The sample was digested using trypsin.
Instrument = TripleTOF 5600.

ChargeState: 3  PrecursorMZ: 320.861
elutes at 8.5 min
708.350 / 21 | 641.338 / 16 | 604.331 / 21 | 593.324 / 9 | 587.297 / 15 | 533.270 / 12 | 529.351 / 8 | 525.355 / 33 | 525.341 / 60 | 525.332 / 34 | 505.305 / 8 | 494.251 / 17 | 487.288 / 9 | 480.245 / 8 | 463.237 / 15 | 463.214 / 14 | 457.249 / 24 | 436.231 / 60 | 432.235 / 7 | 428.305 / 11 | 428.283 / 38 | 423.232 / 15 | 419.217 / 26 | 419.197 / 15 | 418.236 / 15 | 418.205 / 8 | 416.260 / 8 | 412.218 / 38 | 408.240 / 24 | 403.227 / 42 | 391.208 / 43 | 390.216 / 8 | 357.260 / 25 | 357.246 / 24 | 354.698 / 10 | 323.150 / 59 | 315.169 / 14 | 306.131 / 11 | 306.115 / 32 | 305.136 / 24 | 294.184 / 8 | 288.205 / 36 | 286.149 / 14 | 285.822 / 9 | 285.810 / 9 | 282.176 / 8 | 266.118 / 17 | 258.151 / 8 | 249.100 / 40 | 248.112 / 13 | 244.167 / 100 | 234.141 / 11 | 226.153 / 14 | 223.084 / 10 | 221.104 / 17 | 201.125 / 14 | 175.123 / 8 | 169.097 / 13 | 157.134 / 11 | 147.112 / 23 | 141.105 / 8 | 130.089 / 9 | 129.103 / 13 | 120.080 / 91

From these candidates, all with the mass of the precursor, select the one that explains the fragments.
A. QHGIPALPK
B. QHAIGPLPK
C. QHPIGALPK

A fits best. Match counts for b and y ions: 8 for A, 4 for B and 5 for C.

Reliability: 99%
Peak identities: 129.103 y(1)-H2O; 147.112 y(1); 244.167 y(2); 248.112 b(2)-H2O; 249.100 b(2)-NH3; 305.136 b(3)-H2O; 306.115 b(3)-NH3; 323.150 b(3); 357.246 y(3); 408.240 y(8)-NH3++; 419.197 b(4)-NH3; 428.283 y(4); 436.231 b(4); 525.341 y(5); 587.297 b(6)-NH3; 604.331 b(6)